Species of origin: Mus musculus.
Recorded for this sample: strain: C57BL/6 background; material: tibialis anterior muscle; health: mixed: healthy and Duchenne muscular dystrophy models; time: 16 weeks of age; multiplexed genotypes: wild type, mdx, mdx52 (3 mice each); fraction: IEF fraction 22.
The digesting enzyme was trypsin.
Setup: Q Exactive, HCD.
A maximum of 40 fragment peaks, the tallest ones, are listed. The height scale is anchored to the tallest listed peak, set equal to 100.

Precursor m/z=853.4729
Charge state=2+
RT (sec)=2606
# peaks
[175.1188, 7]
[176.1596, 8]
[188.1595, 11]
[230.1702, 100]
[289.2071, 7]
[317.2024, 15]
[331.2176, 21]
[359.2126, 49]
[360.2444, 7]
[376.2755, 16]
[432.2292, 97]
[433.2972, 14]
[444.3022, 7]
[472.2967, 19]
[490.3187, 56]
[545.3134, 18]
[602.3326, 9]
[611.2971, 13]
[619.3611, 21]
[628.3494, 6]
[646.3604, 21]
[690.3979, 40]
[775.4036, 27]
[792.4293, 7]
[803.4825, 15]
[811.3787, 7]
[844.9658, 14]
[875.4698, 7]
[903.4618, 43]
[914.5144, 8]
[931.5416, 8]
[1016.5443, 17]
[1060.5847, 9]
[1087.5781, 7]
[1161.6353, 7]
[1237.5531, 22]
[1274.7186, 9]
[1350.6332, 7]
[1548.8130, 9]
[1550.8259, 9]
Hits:
1. [TMT6plex]-SDLTEQIAEGGK[TMT6plex]	99%
Molecular formula: C67[13C]8H126N16[15N]2O26 | Calculated monoisotopic mass: 1704.9300 Da | Mass error: +0.7 ppm | Bond coverage: 11 of 11 | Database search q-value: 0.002 | Cleavage: one end was not made by the enzyme | Order not shown by the fragments: none
Annotation: intact tag = 230.1702; a1 = 289.2071; b1 = 317.2024; y1 = 376.2755; b2 = 432.2292; y2 = 433.2972; y3 = 490.3187; b3 = 545.3134; y4-NH3 = 602.3326; y4 = 619.3611; b4-H2O = 628.3494; b4 = 646.3604; y5 = 690.3979; b5 = 775.4036; y6 = 803.4825; precursor-NH3²⁺ = 844.9658; a6 = 875.4698; b6 = 903.4618; y7-NH3 = 914.5144; y7 = 931.5416; b7 = 1016.5443; y8 = 1060.5847; b8 = 1087.5781; y9 = 1161.6353; y10 = 1274.7186